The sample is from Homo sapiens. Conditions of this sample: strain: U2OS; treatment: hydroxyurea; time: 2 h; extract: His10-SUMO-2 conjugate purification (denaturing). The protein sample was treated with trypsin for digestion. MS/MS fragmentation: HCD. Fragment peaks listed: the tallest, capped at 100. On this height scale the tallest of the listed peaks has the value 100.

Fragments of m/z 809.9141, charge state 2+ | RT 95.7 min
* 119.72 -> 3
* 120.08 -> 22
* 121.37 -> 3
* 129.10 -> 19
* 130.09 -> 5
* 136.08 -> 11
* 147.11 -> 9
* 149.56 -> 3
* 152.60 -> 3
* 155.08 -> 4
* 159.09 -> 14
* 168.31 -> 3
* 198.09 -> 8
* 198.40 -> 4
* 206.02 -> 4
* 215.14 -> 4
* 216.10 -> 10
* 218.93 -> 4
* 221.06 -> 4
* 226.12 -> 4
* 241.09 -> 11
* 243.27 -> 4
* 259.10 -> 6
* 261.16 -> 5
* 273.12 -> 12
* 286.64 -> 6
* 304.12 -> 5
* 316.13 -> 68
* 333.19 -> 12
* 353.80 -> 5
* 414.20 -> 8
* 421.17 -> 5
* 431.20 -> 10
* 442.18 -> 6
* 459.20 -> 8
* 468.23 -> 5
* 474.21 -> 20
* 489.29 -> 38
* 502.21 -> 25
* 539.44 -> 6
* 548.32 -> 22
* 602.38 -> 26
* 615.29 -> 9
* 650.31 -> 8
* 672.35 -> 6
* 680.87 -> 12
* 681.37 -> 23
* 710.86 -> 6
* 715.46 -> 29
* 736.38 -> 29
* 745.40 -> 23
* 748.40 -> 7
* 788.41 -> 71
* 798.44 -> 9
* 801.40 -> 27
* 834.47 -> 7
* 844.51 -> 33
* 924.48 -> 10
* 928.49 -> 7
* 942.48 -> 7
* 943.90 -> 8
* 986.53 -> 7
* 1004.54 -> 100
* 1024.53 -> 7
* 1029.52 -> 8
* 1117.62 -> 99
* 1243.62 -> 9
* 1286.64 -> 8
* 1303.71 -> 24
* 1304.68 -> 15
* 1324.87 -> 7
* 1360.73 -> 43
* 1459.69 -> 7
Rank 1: [+43.0058]-SQGWLC[+57.0215]ELLRWK
Estimated probability: 99%
Formula: C73H111N21O19S | Precursor mass error: +3.1 ppm | Intensity explained: 61% | Precursor neutral mass: 1617.814 Da
Peaks accounted for:
129.10,y1-H2O
130.09,y1-NH3
147.11,y1
159.09,Imm-W
241.09,b2-H2O
259.10,b2
316.13,b3
333.19,y2
474.21,a4
489.29,y3
502.21,b4
602.38,y4
615.29,b5
672.35,y10-NH3++
680.87,y10++
715.46,y5
736.38,y11-NH3++
801.40,parent-NH3++
844.51,y6
986.53,y7-H2O
1004.54,y7
1117.62,y8
1286.64,b10
1303.71,y9
1360.73,y10